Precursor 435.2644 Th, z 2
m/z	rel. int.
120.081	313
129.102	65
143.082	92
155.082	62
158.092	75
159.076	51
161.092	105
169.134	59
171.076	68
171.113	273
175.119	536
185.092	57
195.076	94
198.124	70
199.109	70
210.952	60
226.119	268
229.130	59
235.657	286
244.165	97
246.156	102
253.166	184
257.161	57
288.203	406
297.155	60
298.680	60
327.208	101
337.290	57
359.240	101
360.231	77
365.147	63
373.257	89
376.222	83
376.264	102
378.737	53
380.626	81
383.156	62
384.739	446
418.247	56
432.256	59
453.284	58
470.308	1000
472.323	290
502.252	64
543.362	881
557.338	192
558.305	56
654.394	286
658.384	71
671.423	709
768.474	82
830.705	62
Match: TPQALLAR
Posterior probability: 0.99
Lower-ranked matches: n/a
Modifications: none
Precursor error: +1.4 ppm
Intensity explained: 50%
Cleavages seen: 7 of 7
Protein match: glucan 1,3-beta-glucosidase (AFUA_1G11460, Q4WSV9)
Precursor neutral mass: 868.514 Da
Interpreted peaks: 175.119 y(1) | 246.156 y(2) | 359.240 y(3) | 472.323 y(4) | 543.362 y(5) | 671.423 y(6) | 768.474 y(7) | 384.739 y(7)++ | 199.109 b(2) | 158.092 y(1)-NH3 | 229.130 y(2)-NH3 | 654.394 y(6)-NH3 | 376.222 y(7)-NH3++ | 171.113 a(2) | 198.124 PQ-CO internal | 226.119 PQ internal | 297.155 PQA internal

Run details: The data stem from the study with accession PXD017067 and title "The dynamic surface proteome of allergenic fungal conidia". Recorded for this sample: material: resting conidia. Enzymatic digestion was performed using trypsin. Tandem mass spectra were obtained on Q Exactive.